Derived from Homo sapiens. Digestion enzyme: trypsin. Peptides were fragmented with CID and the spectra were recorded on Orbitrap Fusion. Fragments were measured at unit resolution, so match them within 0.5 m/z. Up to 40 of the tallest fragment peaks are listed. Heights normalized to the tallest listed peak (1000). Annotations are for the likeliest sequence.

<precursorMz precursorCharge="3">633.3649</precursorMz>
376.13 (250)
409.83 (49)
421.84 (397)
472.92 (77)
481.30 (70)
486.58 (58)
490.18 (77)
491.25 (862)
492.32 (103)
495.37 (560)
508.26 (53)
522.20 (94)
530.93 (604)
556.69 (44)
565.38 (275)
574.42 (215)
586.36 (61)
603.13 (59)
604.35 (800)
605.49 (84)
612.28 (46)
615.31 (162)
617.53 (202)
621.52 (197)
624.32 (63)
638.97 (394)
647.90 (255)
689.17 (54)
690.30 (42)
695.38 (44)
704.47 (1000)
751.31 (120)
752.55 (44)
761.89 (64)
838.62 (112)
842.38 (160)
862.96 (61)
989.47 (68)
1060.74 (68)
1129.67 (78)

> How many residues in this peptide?
Residue count: 12.

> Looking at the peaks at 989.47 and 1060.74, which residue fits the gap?
Here the gap is 71.27, a match for alanine (A) with its residue mass of 71.04.

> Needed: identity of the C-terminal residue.
Lysine, symbol K.

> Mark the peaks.
y1 at 376.13 | b5(2+) at 421.84 | y2 at 491.25 | y2 iso1 at 492.32 | b6(2+) at 495.37 | b7-17(2+) or b7-18(2+) at 522.20 | b7(2+) at 530.93 | b8-18(2+) at 565.38 | b8(2+) at 574.42 | y3-18 at 586.36 | y3 at 604.35 | y3 iso1 at 605.49 | b9-18(2+) at 638.97 | b9(2+) at 647.90 | b10-18(2+) at 695.38 | b10(2+) at 704.47 | y4 at 751.31 | b11(2+) at 761.89 | y5 at 838.62 | b5 at 842.38 | b6 at 989.47 | b7 at 1060.74 | b8-18 at 1129.67

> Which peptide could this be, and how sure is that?
[TMT6plex]-TLNNK[Acetyl]FASFIDK[TMT6plex]
Assignment confidence: very high, 99%

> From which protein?
Keratin, type II cytoskeletal 75 (KRT75, O95678), residues 155 to 166; it is shared, with other genes numbering 11.